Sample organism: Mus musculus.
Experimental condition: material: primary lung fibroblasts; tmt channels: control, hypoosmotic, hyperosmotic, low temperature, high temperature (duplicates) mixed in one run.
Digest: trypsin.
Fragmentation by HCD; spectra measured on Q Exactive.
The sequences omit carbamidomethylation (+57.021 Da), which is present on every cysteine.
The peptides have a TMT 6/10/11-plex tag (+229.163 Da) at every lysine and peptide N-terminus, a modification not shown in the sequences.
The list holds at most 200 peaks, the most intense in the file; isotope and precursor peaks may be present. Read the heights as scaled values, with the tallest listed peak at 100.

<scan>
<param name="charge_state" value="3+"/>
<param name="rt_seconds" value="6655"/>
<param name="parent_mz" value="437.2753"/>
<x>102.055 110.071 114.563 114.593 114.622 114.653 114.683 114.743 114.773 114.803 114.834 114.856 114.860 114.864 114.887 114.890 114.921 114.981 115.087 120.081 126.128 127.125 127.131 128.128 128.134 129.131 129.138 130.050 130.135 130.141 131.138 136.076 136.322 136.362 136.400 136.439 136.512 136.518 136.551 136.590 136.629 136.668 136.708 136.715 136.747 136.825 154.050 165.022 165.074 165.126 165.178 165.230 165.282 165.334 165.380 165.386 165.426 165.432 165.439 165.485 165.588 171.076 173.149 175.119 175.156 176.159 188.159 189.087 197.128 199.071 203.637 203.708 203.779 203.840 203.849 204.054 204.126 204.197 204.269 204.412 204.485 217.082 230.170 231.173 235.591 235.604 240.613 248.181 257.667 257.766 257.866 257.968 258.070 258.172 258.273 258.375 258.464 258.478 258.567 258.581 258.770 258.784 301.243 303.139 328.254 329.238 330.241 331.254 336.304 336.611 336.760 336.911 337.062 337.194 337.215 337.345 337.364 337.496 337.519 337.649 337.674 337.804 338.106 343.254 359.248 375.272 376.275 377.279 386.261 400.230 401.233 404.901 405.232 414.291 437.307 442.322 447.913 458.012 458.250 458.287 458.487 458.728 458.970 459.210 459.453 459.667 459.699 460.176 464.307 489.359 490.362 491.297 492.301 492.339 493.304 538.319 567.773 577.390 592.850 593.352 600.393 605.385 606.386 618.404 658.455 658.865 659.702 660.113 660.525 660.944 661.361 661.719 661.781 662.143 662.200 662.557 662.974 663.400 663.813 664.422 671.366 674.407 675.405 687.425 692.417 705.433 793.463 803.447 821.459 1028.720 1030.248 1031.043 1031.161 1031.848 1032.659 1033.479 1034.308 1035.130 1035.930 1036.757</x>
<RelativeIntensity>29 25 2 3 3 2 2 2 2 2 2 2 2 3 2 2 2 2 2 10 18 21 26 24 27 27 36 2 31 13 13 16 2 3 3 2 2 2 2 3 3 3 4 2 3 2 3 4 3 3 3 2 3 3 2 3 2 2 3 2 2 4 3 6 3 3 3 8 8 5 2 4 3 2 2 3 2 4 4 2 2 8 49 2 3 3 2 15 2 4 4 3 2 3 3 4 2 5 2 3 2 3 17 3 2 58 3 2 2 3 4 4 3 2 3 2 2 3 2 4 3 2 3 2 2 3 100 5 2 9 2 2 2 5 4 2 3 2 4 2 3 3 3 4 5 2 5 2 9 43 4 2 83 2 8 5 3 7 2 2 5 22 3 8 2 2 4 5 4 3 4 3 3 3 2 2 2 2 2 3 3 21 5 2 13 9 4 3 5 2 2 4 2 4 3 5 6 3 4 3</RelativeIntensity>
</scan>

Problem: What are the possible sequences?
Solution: VYISELK [98%]

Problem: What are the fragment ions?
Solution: 376.275 (y1 +K), 489.359 (y2 +L), 618.404 (y3 +E), 705.433 (y4 +S), 491.297 (y6(2+) +YI), 329.238 (b1 +V), 492.301 (b2 +Y), 605.385 (b3 +I), 692.417 (b4 +S), 821.459 (b5 +E), 359.248 (y1-17), 600.393 (y3-18), 687.425 (y4-18), 674.407 (b4-18), 803.447 (b5-18), 301.243 (a1), 464.307 (a2), 577.390 (a3), 664.422 (a4), 793.463 (a5), 189.087 (int. SE-28), 199.071 (int. SE-18), 217.082 (int. SE), 102.055 (imm E), 136.076 (imm Y), 230.170 (tag ion), 126.128 (reporter), 127.125 (reporter), 127.131 (reporter), 128.128 (reporter), 128.134 (reporter), 129.131 (reporter), 129.138 (reporter), 130.135 (reporter), 130.141 (reporter), 131.138 (reporter), 231.173 (tag ion M+1), 330.241 (b1 M+1), 377.279 (y1 M+1), 490.362 (y2 M+1), 493.304 (b2 M+1), 606.386 (b3 M+1), 675.405 (b4-18 M+1)

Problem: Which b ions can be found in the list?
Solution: b1, b2, b3, b4 and b5.